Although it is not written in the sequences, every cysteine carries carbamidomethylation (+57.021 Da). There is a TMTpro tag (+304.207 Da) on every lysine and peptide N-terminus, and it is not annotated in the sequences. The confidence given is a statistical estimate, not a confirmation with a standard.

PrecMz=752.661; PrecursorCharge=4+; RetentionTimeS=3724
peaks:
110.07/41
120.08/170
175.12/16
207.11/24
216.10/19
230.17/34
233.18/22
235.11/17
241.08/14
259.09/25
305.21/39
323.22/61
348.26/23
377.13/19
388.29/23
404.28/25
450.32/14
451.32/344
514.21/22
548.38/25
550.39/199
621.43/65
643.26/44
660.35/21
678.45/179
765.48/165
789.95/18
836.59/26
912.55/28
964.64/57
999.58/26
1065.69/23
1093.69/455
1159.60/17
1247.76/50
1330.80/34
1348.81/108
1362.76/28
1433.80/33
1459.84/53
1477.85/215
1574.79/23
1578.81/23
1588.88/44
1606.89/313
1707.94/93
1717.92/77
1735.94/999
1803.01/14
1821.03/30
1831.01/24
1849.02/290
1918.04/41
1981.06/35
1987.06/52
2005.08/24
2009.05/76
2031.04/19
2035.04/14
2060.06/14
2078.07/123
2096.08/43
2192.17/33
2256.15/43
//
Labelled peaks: 451.32 -> y1+ +K | 550.39 -> y2+ +V | 621.43 -> y3+ +A | 678.45 -> y4+ +G | 765.48 -> y5+ +S | 912.55 -> y6+ +F | 999.58 -> y7+ +S | 1159.60 -> y8+ +C | 404.28 -> b1+ +V | 836.59 -> b2+ +K | 964.64 -> b3+ +Q | 1093.69 -> b4+ +E | 1247.76 -> b6+ +PG | 1348.81 -> b7+ +T | 1477.85 -> b8+ +E | 1606.89 -> b9+ +E | 1735.94 -> b10+ +E | 1849.02 -> b11+ +I | 2009.05 -> b12+ +C | 2096.08 -> b13+ +S | 1330.80 -> b7-H2O+ | 1459.84 -> b8-H2O+ | 1588.88 -> b9-H2O+ | 1717.92 -> b10-H2O+ | 1831.01 -> b11-H2O+ | 2078.07 -> b13-H2O+ | 1065.69 -> a4+ | 1707.94 -> a10+ | 1821.03 -> a11+ | 1981.06 -> a12+ | 207.11 -> int. SF-CO | 216.10 -> int. SGA | 235.11 -> int. SF | 241.08 -> int. EE-H2O | 259.09 -> int. EE | 514.21 -> int. PGTEE | 643.26 -> int. PGTEEE | 120.08 -> immonium F | 305.21 -> cleaved tag
ID: VKQEPGTEEEICSFSGAVK (0.99)
Modified residues: only the fixed ones
Formula: C113[13C]21H218N26[15N]6O42S
Monoisotopic mass: 3006.6154 Da
Matched intensity: 87%
Bonds covered: 17 of 18
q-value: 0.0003
Source protein: Tripartite motif-containing 33 (Trim33, A0ABK0M0K4)
Residues: 792-810
Neutral mass: 3006.615 Da

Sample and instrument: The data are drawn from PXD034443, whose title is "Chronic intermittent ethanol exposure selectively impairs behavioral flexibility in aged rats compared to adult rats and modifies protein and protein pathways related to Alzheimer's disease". Derived from Rattus norvegicus. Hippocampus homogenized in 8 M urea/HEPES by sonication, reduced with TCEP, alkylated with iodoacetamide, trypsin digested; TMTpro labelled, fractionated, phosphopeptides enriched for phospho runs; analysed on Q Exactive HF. The sample: material: hippocampus; time: aged (70 weeks old at start); tmt mix: ethanol gavage and water gavage rats; fraction: 2. Proteolysis was carried out with trypsin. The data come from Q Exactive HF.